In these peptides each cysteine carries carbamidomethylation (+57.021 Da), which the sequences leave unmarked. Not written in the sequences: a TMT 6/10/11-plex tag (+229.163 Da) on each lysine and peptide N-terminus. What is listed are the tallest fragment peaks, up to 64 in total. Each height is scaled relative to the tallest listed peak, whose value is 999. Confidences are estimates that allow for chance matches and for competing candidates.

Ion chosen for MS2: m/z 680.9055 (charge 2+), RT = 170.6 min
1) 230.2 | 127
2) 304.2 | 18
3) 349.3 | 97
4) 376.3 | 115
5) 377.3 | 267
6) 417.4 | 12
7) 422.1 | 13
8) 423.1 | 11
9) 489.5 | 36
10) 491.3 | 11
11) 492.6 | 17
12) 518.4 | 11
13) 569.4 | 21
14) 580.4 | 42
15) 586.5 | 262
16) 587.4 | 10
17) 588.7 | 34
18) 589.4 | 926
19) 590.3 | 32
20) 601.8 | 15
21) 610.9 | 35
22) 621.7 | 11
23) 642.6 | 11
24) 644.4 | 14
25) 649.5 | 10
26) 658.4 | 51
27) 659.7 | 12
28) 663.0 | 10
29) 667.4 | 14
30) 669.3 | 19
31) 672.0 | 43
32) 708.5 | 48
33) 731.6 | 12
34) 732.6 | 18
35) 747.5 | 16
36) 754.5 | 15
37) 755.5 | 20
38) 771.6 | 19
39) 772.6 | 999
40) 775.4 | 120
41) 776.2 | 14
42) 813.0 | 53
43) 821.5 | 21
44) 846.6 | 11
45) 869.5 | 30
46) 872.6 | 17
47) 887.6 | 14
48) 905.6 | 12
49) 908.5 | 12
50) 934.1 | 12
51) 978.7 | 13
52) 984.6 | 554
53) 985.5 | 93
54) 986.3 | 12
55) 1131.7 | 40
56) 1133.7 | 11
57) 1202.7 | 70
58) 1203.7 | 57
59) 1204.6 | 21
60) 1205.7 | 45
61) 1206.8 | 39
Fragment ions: 376.3: y1 | 489.5: y2 | 586.5: y3 | 772.6: y4 | 984.6: y6 | 377.3: b1 | 589.4: b3 | 775.4: b4 | 569.4: y3-NH3 | 755.5: y4-NH3 | 869.5: y5-H2O | 349.3: a1 | 672.0: precursor-H2O²⁺ | 587.4: y3 isotope | 590.3: b3 isotope | 776.2: b4 isotope
Candidate sequences: {"FPDWPIK": "99%"}
PTMs: only the fixed ones
Calculated monoisotopic mass: 1359.7957 Da
Mass error: +0.6 ppm
Intensity explained: 75%
Cleavages seen: 5 of 6
Protein's organism: Homo sapiens
Precursor neutral mass: 1359.796 Da
Order not shown by the fragments: P2-D3

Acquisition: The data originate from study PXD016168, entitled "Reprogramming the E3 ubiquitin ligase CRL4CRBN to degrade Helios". The biological source of the sample is Homo sapiens. The sample: run type: fraction series; strain: Jurkat; material: cells; health: T-cell acute lymphoblastic leukemia cell line; time: 4 hours; tmt channels: vehicle (DMSO) x3, ALV1 1 µM, ALV2 1 µM; fraction: 12. Proteins were proteolysed with trypsin. Acquisition details: instrument Orbitrap Fusion Lumos, fragmentation CID. Low-resolution MS/MS; allow 0.5 m/z on fragment masses.